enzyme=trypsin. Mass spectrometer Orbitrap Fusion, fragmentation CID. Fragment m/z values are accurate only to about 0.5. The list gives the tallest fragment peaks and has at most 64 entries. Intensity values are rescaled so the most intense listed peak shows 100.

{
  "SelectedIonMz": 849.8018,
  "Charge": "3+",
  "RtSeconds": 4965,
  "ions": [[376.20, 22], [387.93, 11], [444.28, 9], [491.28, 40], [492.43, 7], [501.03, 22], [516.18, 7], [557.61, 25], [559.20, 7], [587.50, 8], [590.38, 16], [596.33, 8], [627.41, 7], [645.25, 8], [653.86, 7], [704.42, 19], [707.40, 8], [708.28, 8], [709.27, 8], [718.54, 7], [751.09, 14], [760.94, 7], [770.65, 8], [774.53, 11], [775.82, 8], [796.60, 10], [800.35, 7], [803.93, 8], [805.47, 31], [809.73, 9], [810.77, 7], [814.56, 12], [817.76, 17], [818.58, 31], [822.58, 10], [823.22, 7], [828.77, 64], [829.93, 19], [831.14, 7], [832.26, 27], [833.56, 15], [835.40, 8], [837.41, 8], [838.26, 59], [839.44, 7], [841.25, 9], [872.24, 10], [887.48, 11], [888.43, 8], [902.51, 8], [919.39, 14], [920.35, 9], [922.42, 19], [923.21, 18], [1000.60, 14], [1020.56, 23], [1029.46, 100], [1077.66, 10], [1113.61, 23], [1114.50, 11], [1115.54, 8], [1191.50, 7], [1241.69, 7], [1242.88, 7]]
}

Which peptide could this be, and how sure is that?
[+229.1629]-AGVK[+42.0106]M[+15.9949]ILIQDGSQNTNVDK[+229.1629]
How sure: very strong, 99%

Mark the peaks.
1029.46 [b17^2+], 491.28 [y2], 805.47 [y5], 557.61 [b8^2+], 1113.61 [b8], 501.03 [b7^2+], 376.20 [y1], 922.42 [b15^2+], 704.42 [y4], 590.38 [y3], 1000.60 [b7], 919.39 [y6], 751.09 [b12^2+], 887.48 [b6 or y14^2+], 387.93 [b5^2+], 774.53 [y12^2+ or b5], 1114.50 [b8 iso1], 872.24 [b14^2+], 1077.66 [b18-18^2+], 444.28 [b6^2+], 920.35 [y6 iso1], 902.51 [y6-17], 707.40 [b11^2+], 596.33 [y9^2+], 653.86 [y10^2+], 1241.69 [b9], 1242.88 [b9 iso1], 492.43 [y2 iso1], 1191.50 [y9], 627.41 [b4]

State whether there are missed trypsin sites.
No, none.

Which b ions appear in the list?
b4, b5, b6, b7, b8, b9, b11, b12, b14, b15 and b17.

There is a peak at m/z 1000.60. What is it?
m/z 1000.60, ion b7, the first 7 residues (AGVKMIL), charge 1+.

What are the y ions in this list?
y1, y2, y3, y4, y5, y6, y9 and y10.